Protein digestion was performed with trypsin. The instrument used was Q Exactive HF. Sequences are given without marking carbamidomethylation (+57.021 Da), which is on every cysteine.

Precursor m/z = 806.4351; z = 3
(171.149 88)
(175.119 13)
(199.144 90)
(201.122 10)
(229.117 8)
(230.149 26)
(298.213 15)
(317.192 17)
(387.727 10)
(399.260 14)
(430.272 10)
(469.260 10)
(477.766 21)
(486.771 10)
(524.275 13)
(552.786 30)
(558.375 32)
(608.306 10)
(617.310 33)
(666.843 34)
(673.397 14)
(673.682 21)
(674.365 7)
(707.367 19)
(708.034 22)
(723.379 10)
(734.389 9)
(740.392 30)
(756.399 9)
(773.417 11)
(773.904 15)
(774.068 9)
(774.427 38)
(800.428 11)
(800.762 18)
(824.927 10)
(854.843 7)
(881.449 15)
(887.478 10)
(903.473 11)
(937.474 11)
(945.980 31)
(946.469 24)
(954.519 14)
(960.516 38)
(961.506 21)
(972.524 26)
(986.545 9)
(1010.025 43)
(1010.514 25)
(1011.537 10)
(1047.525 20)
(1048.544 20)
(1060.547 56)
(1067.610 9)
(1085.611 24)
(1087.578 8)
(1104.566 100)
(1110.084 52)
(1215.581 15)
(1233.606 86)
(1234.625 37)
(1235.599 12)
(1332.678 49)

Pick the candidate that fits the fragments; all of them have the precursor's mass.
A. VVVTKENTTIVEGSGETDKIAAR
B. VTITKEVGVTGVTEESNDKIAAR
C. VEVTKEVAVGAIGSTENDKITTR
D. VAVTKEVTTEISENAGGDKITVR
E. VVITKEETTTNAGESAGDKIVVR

The answer is A. Compare the matched b and y ions: 29 for A, 11 for B, 2 for C, 1 for D and 3 for E.

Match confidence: 0.99
Labelled peaks: 171.149 a(2), 175.119 y(1), 199.144 b(2), 201.122 int. VT, 229.117 int. VE, 230.149 int. TK, 298.213 b(3), 317.192 y(3), 387.727 y(7)^2, 399.260 b(4), 430.272 y(4), 477.766 b(9)-H2O^2, 486.771 b(9)^2, 524.275 y(10)^2, 552.786 y(11)^2, 558.375 y(5), 608.306 y(12)-H2O^2, 617.310 y(12)^2, 666.843 y(13)^2, 673.397 y(6), 707.367 y(20)^3, 723.379 y(14)^2, 740.392 y(21)^3, 773.417 y(22)^3, 773.904 y(15)^2, 800.428 p-H2O^3, 800.762 p-NH3^3, 881.449 y(17)^2, 903.473 y(8), 937.474 y(18)-NH3^2, 945.980 y(18)^2, 954.519 b(9)-H2O, 960.516 y(9), 972.524 b(9), 1010.025 y(19)^2, 1047.525 y(10), 1060.547 y(20)^2, 1067.610 b(10)-H2O, 1085.611 b(10), 1104.566 y(11), 1110.084 y(21)^2, 1215.581 y(12)-H2O, 1233.606 y(12), 1332.678 y(13)